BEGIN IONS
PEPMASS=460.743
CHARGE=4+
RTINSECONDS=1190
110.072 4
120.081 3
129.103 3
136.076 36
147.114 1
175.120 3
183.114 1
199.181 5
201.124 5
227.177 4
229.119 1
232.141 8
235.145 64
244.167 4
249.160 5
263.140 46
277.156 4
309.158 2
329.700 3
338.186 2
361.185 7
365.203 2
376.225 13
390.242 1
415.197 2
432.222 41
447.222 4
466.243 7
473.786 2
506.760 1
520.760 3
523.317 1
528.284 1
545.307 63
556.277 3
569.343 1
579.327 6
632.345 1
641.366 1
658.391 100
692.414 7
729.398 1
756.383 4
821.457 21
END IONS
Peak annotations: H immonium at 110.072; F immonium at 120.081; y1-H2O at 129.103; Y immonium at 136.076; y1 at 147.114; y2 at 244.167; y7^2 at 365.203; b7^2 at 447.222; b8^2 at 520.760; b9^2 at 556.277; y6 at 632.345; y7 at 729.398; b6 at 756.383
Ranked matches:
1. RYIGEHHFAPGSMLPK (fairly confident)
Mods: none
Formula: C84H126N24O21S
Share of listed intensity explained: 14%
Bond coverage: 7 of 15
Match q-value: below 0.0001
Species: Acididesulfobacillus acetoxydans
Neutral mass: 1838.943 Da
Residues whose order the peaks leave open: R1-H6, G11-L14
Probably co-isolated: VYLLAEGR, charge 2, m/z 460.77; its peaks: y1 at 175.120; y2 at 232.141; b2 at 263.140; y3 at 361.185; b3 at 376.225; y4 at 432.222; y5 at 545.307; y6 at 658.391; y7 at 821.457

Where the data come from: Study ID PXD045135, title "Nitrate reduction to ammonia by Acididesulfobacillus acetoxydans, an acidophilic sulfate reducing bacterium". Sample species: Acididesulfobacillus acetoxydans. Proteins were cut into peptides with trypsin. The measurements used Orbitrap Exploris 480 as the mass spectrometer and HCD for fragmentation.